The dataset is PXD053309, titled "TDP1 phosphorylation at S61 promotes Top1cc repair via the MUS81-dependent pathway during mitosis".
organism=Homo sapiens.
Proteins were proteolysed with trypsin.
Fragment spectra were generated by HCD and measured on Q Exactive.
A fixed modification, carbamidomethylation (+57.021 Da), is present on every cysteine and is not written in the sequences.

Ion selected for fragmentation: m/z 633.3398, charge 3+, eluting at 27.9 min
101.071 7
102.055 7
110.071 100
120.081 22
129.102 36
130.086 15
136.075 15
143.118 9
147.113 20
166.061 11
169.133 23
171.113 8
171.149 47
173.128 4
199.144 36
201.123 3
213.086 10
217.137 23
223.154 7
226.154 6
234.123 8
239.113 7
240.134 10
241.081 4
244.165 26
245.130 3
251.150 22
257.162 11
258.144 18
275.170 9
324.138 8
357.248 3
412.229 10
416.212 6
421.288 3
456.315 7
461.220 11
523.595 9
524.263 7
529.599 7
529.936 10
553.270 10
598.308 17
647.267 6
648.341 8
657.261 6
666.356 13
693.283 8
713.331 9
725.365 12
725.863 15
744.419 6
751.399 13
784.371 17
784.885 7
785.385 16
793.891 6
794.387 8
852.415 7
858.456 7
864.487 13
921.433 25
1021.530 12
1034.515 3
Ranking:
  VVIHTSNLIHADWHQK (99%)
Intensity explained: 64%
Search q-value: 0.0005
Protein match: Tyrosyl-DNA phosphodiesterase 1 (TDP1, Q9NUW8)
Species: Homo sapiens
Neutral mass: 1896.998 Da
Peaks accounted for:
101.071  imm Q
110.071  imm H
129.102  y1-H2O
130.086  y1-NH3
147.113  y1
171.149  a2
199.144  b2
223.154  int. IH-CO
239.113  int. HT
251.150  int. IH
257.162  y2-H2O
258.144  y2-NH3
275.170  y2
412.229  y3
416.212  int. TSNL
461.220  y7^2+
529.599  y13^3+
529.936  y13^3+ M+1
598.308  y4
713.331  y5
725.365  y12^2+
725.863  y12^2+ M+1
751.399  b7
784.371  y6
784.885  y13-H2O^2+
785.385  y13-NH3^2+
793.891  y13^2+
794.387  y13^2+ M+1
864.487  b8
921.433  y7
1034.515  y8